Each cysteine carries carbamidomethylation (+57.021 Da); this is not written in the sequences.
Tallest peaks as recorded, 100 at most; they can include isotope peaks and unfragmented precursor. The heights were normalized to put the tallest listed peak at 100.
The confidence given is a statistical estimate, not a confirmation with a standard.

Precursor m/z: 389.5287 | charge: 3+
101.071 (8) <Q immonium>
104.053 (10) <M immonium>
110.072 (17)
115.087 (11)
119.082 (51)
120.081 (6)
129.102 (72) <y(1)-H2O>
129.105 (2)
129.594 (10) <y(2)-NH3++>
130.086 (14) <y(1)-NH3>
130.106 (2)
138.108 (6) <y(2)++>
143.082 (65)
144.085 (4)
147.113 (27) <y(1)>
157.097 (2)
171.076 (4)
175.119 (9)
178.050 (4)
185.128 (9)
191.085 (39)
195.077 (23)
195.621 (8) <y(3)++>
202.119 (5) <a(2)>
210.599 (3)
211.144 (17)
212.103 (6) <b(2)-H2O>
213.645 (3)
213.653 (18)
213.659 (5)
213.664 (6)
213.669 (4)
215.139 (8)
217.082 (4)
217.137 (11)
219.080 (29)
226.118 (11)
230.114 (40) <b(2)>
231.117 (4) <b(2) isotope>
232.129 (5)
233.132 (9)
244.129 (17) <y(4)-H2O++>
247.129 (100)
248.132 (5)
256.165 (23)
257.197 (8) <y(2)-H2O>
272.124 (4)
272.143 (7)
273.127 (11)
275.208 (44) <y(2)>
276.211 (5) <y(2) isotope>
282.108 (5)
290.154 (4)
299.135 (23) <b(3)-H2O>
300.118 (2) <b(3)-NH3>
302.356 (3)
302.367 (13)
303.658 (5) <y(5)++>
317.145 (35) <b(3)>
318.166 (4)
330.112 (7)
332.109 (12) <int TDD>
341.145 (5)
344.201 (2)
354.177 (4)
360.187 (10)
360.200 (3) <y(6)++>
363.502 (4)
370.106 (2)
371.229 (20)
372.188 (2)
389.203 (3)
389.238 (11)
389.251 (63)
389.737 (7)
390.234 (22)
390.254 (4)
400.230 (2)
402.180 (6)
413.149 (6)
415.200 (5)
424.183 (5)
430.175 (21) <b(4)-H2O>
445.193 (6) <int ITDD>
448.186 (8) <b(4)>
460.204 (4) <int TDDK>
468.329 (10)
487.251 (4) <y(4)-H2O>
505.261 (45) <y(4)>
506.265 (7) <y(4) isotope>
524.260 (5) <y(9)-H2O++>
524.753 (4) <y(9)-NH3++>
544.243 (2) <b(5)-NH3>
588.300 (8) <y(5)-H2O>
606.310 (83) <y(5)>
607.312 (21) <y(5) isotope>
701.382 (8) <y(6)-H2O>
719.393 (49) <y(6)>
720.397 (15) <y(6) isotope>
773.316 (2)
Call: TQSMITDDKK [95%]
Modified residues: none | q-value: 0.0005

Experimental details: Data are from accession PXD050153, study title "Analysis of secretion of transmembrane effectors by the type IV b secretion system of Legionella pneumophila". Sample: Legionella pneumophila. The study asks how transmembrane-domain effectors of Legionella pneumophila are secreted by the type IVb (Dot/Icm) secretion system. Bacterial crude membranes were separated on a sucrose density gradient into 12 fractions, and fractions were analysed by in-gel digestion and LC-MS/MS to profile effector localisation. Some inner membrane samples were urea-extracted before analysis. Proteolysis was carried out with trypsin. Run on Q Exactive, fragmented with HCD.